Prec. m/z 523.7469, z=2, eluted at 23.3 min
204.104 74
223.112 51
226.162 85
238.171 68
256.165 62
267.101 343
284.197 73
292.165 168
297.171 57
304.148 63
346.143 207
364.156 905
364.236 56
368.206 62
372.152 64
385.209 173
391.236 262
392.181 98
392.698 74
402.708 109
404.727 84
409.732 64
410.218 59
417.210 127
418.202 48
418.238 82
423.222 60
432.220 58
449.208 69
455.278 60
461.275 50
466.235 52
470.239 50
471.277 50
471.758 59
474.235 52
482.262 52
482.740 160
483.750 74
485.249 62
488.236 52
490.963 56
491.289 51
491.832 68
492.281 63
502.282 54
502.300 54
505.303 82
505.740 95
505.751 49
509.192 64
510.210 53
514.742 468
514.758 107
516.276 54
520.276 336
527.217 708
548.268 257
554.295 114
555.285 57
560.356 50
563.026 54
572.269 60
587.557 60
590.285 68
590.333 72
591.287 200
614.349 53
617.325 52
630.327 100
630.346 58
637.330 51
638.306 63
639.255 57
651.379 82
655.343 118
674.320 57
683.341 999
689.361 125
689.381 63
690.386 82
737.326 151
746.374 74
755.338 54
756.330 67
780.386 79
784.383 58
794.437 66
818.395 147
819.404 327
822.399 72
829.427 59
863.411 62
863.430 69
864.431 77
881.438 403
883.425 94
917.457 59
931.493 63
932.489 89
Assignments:
  267.101 y2
  364.156 y3
  527.217 y4
  755.338 y6
  883.425 y7
  292.165 b2
  391.236 b3
  520.276 b4
  683.341 b5
  780.386 b6
  881.438 b7
  346.143 y3-H2O
  737.326 y6-H2O
  863.430 b7-H2O
  432.220 b7-H2O 2+
  492.281 a4
  655.343 a5
  514.742 parent-H2O 2+
  392.181 int VEY
Assignment: YKVEYPTM[+15.9949] (prob. 0.99)
Mods: oxidation on M8; Molecular formula: C48H71N9O15S; Bond coverage: 7 of 7; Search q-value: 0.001; Measured neutral mass: 1045.479 Da; Order taken from the database: none

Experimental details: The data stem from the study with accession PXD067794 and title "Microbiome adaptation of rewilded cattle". Species: Bos taurus. Recorded for this sample: material: feces; setting: rewilded free-ranging herd, forest and coastal foraging; extract: microbial cell protein, in-gel tryptic digest. Digestion enzyme: trypsin. Source instrument: timsTOF Pro.